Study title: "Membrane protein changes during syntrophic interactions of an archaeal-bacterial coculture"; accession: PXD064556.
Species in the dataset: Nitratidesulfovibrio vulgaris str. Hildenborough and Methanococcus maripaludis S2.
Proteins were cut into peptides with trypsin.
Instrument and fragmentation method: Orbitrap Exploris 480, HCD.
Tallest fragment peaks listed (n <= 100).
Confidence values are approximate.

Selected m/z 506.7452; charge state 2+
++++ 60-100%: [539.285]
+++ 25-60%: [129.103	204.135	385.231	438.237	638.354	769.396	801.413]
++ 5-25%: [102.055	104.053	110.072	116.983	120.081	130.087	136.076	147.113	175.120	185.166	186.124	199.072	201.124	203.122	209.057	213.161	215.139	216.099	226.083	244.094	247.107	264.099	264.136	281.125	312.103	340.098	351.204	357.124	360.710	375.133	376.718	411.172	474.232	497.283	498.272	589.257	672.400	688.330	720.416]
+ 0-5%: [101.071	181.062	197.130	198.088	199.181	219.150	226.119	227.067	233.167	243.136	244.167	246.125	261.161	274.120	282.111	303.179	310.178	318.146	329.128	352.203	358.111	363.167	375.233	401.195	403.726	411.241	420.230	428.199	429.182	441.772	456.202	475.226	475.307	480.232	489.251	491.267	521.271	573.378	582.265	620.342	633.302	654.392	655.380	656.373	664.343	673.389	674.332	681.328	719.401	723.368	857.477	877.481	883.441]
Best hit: ENMVTSFGK
Estimated probability: 99%
Modified residues: none
Bonds covered: 8 of 8
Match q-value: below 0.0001
Protein match: CDP-diacylglycerol--glycerol-3-phosphate 3-phosphatidyltransferase (pgsA, Q72AZ4)
Measured neutral mass: 1011.476 Da
Stretches of unproven order: none
Fragment assignments:
102.055 a1
104.053 M immonium
120.081 F immonium
129.103 y1-H2O
130.087 y1-NH3
147.113 y1
186.124 y2-H2O
201.124 VT internal
204.135 y2
216.099 a2
226.083 b2-H2O
227.067 b2-NH3
244.094 b2
351.204 y3
357.124 b3-H2O
358.111 b3-NH3
375.133 b3
420.230 y4-H2O
438.237 y4
521.271 y5-H2O
539.285 y5
620.342 y6-H2O
638.354 y6
769.396 y7
883.441 y8